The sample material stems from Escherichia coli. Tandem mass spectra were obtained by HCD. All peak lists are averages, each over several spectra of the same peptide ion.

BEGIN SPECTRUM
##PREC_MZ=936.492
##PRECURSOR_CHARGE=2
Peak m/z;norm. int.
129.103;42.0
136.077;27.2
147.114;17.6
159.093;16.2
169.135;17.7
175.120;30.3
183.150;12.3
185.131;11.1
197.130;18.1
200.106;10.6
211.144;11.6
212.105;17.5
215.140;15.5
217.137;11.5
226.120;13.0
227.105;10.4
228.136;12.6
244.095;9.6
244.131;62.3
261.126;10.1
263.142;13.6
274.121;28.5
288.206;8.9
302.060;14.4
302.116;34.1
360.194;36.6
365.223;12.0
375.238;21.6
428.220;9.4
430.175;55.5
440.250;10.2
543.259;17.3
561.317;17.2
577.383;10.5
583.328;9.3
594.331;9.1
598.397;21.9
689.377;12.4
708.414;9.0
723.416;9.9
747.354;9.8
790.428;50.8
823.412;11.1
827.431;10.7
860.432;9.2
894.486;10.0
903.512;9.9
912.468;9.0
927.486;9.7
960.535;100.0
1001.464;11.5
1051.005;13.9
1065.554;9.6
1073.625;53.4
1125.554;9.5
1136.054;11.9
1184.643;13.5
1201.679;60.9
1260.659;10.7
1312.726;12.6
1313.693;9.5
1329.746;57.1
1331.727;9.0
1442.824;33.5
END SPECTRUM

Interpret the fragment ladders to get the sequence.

The neutral mass calculated from the precursor m/z 936.492 and charge 2+ is 1870.969 Da.

y series, read from the C-terminus, beginning at water plus a proton (19.018):
y1 175.120: +156.102 = R
y2 288.206: +113.086 = L/I
y3 375.238: +87.032 = S
y4 561.317: +186.079 = W
y5 689.377: +128.060 = Q
y6 790.428: +101.051 = T
y7 903.512: +113.084 = L/I
y8 960.535: +57.023 = G
y9 1073.625: +113.090 = L/I
y10 1201.679: +128.054 = Q
y11 1329.746: +128.067 = Q
y12 1442.824: +113.078 = L/I
Gap between the last y ion and the whole peptide (MH+): 429.15 = a gap, left open

b series, N-terminal end first, starting from the mass of a proton (1.007):
b2 302.116: +301.109 = a gap that could be D + W
b3 430.175: +128.059 = Q
b4 543.259: +113.084 = L/I
b ion 912.468: +369.209 = a gap, left open

These steps get as far as <301.109>QLQQLGLTQWSLR, leaving the gaps open. L = Leu or Ile.

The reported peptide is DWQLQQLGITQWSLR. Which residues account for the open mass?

The gap of 301.109 is DW, calculated 301.106.
Total: 1870.969 Da calculated, 1870.969 Da from the precursor.

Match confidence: very strong
Labelled peaks:
| m/z | ion |
|---|---|
| 175.120 | y1 |
| 288.206 | y2 |
| 375.238 | y3 |
| 561.317 | y4 |
| 689.377 | y5 |
| 790.428 | y6 |
| 903.512 | y7 |
| 960.535 | y8 |
| 1073.625 | y9 |
| 1201.679 | y10 |
| 1329.746 | y11 |
| 1442.824 | y12 |
| 302.116 | b2 |
| 430.175 | b3 |
| 543.259 | b4 |
| 912.468 | b7 |
| 1184.643 | y10-NH3 |
| 1065.554 | b9-NH3 |
| 274.121 | a2 |
| 197.130 | internal-IT-H2O |
| 215.140 | internal-IT |
| 159.093 | imm W |